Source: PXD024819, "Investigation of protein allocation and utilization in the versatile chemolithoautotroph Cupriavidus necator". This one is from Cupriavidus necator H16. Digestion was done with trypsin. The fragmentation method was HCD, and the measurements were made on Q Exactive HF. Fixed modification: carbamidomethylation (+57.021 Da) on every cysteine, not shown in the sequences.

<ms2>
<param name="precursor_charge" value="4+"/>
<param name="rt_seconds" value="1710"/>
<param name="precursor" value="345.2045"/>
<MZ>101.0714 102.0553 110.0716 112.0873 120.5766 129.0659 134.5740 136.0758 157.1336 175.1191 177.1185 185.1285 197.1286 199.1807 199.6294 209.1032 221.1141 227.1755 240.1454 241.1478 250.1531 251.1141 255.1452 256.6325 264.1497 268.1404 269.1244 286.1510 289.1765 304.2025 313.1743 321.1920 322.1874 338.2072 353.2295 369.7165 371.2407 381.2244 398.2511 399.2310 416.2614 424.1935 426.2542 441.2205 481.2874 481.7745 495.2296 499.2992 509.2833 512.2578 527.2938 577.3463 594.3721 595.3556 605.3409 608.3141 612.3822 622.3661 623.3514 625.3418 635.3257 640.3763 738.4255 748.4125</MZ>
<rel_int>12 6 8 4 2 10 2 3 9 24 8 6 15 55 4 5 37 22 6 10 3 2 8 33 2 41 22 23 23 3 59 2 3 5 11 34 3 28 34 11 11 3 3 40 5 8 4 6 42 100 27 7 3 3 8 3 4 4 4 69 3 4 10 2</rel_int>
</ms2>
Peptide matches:
#1 ERLQIILAHER (prob. 99%)
Elemental formula: C60H104N20O17; Calculated monoisotopic mass: 1376.7888 Da; Mass error: +0.0 ppm; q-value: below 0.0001; Protein match: Cell division topological specificity factor (minE, Q0KFI5); Organism: Cupriavidus necator; Precursor neutral mass: 1376.789 Da; Stretches of unproven order: E1-R2, H9-E10
Peak labels:
y1+: 175.1191
y3+: 441.2205
y3++: 221.1141
y4+: 512.2578
y4++: 256.6325
y5+: 625.3418
y5++: 313.1743
y6+: 738.4255
y6++: 369.7165
y7++: 426.2542
b2+: 286.1510
b3+: 399.2310
b4+: 527.2938
b4++: 264.1497
b5+: 640.3763
y3-NH3+: 424.1935
y4-NH3+: 495.2296
y5-NH3+: 608.3141
y8-H2O++: 481.2874
y8-NH3++: 481.7745
b2-H2O+: 268.1404
b2-NH3+: 269.1244
b2-H2O++: 134.5740
b3-H2O+: 381.2244
b4-H2O+: 509.2833
b4-H2O++: 255.1452
b5-H2O+: 622.3661
b5-NH3+: 623.3514
a1+: 102.0553
a3+: 371.2407
a4+: 499.2992
a5+: 612.3822
internal LA-CO: 157.1336
internal LA: 185.1285
internal II-CO: 199.1807
internal AH: 209.1032
internal II: 227.1755
internal LAH: 322.1874
internal RLQ: 398.2511
imm. Q: 101.0714
imm. H: 110.0716
imm. R-NH3: 112.0873